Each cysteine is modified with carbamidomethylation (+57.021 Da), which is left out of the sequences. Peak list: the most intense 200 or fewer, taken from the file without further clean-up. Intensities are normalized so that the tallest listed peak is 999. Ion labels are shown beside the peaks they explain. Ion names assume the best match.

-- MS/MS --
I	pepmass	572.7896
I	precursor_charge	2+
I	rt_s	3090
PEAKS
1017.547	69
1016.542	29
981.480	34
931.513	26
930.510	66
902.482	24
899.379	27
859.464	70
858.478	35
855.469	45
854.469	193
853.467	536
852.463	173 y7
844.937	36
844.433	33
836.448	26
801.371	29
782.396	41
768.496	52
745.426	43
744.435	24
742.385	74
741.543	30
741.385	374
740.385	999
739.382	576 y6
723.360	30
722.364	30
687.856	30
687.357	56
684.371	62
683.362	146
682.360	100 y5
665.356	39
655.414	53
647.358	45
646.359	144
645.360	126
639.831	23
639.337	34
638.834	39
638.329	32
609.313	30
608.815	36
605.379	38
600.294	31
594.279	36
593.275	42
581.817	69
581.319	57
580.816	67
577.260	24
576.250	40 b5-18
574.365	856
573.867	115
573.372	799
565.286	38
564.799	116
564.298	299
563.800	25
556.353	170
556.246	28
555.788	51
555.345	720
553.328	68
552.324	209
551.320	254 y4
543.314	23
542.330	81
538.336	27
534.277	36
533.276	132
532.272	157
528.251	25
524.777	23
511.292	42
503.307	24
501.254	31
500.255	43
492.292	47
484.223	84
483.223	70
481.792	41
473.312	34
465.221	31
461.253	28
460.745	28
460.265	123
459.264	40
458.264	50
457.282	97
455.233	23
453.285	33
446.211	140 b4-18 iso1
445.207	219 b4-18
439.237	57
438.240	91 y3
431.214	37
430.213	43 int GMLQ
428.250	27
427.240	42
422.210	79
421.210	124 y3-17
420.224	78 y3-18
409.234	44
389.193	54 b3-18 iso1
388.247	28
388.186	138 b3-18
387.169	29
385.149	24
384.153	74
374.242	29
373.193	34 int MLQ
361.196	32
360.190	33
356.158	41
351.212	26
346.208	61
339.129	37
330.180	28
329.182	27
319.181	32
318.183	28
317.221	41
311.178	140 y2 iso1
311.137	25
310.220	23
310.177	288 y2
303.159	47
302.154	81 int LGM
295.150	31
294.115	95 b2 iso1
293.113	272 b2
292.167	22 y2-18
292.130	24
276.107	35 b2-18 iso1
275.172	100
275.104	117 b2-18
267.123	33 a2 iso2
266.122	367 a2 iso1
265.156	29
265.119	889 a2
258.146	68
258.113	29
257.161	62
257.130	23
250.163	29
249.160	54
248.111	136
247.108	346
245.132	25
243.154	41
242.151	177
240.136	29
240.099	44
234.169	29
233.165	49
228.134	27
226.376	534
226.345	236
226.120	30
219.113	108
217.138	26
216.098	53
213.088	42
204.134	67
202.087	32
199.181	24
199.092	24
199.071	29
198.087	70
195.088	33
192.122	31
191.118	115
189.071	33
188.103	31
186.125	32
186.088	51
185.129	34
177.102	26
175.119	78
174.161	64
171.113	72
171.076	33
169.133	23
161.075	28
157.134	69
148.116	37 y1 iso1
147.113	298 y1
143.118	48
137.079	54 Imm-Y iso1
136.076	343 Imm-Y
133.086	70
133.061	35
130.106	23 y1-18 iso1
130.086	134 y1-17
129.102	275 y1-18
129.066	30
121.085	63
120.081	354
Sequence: EYLGMLQYK
Confidence: almost certain
Other candidates: none
Precursor mass error: +1.1 ppm
Species: Homo sapiens
Order taken from the database: E1-Y2

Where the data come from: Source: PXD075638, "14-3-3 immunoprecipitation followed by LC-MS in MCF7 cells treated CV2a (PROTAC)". The sample is from Homo sapiens. The study tests whether a molecular glue-based PROTAC (CV2a), linking a 14-3-3/ERα stabilizer to a VHL ligand, stabilizes the 14-3-3/ERα complex in cells. MCF7 cells were treated with vehicle (DMSO) or 10 µM CV2a for 6 or 24 h, and endogenous 14-3-3 was immunoprecipitated and its interactors were profiled by label-free LC-MS/MS. For digestion, trypsin was used. Instrument: Orbitrap Exploris 480, HCD.